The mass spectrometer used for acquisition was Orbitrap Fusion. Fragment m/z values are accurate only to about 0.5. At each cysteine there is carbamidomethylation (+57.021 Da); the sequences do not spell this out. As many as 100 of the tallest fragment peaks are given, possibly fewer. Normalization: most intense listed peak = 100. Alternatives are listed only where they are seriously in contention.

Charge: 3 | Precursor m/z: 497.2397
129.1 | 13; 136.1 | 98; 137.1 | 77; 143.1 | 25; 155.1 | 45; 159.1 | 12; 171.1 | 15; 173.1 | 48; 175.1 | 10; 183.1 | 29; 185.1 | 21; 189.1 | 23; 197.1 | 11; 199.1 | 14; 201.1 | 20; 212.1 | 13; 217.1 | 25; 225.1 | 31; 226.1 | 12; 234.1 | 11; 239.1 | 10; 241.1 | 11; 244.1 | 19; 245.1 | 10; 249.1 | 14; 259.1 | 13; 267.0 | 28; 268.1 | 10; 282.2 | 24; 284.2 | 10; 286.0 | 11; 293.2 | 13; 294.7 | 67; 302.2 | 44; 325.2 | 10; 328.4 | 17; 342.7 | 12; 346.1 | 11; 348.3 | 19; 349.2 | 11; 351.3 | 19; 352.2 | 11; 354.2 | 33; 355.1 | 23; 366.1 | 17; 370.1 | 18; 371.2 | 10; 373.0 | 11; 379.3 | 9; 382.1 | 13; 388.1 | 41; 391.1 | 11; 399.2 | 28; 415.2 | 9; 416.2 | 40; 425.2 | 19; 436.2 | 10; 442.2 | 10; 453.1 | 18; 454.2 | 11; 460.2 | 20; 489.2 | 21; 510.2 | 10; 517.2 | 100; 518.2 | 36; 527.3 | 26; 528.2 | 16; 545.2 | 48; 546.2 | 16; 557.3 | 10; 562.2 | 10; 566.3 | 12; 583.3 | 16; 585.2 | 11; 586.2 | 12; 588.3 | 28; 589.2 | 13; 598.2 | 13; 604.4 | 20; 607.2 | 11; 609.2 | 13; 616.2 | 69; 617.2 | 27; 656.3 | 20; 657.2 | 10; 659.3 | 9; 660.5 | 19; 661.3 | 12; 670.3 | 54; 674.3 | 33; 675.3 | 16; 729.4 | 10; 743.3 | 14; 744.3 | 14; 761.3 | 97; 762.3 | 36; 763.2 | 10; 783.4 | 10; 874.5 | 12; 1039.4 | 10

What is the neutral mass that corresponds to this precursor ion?
M = (m/z − 1.00728) × 3 = 1488.697 Da.

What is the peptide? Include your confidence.
#1 YSHEVLSEENFK[Label:13C(6)15N(2)]: 99%

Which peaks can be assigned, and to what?
ion	m/z
b4	517.2
immonium Y	136.1
y6	761.3
b5	616.2
y4	545.2
y1	155.1
y2	302.2
b3	388.1
y3	416.2
y6 iso1	762.3
b4 iso1	518.2
y5	674.3
a5	588.3
y3-NH3	399.2
b5 iso1	617.2
y4-H2O	527.3
y5-H2O	656.3
b3-H2O	370.1
y4 iso1	546.2
y5 iso1	675.3
b4^2+	259.1
b5-H2O	598.2
y7	874.5
y2-H2O	284.2
b6	729.4
y5-H2O iso1	657.2

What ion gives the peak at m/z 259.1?
The peak at m/z 259.1 is the ion b4^2+, which here means the first 4 residues (YSHE), charge 2+.

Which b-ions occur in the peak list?
b3, b4, b5 and b6.